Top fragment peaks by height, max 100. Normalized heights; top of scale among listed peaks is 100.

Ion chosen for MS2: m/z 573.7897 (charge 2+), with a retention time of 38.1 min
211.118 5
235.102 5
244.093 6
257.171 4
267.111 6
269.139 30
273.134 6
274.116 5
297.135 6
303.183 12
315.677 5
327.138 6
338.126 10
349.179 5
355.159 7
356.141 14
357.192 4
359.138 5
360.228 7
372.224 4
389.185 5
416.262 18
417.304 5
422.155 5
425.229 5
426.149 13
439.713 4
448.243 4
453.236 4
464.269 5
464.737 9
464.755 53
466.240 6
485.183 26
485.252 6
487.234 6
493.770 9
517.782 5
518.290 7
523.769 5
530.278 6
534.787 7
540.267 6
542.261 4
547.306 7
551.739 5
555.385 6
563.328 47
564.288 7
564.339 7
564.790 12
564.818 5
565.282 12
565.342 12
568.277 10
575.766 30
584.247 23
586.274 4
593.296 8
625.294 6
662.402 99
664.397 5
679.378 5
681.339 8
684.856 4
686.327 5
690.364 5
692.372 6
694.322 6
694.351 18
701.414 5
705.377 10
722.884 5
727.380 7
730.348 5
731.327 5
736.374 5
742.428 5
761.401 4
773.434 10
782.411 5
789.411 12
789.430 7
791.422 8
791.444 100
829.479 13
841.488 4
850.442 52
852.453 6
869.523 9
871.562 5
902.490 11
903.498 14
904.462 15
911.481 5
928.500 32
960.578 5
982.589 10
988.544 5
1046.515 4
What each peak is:
267.111: internal HE
303.183: y_2
338.126: b_3-H2O
356.141: b_3
360.228: internal VFL
416.262: y_3
464.755: y_7(2+)
485.183: b_4
530.278: y_8(2+)
563.328: y_4
564.790: precursor-H2O(2+)
565.282: precursor-NH3(2+)
584.247: b_5
662.402: y_5
731.327: b_6
773.434: y_6-H2O
791.444: y_6
911.481: y_7-NH3
928.500: y_7
Hits:
  SMHEVFLQR (prob. 0.99)
Mods: none | Elemental formula: C50H79N15O14S | Calculated mass: 1145.5652 Da | Bonds covered: 7 of 8 | Precursor neutral mass: 1145.565 Da

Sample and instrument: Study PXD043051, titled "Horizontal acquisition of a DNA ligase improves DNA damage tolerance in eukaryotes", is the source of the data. The sample was sourced from Adineta vaga. Recorded for this sample: material: whole animal soluble protein extract. Proteins were digested with trypsin. Recorded on timsTOF Pro.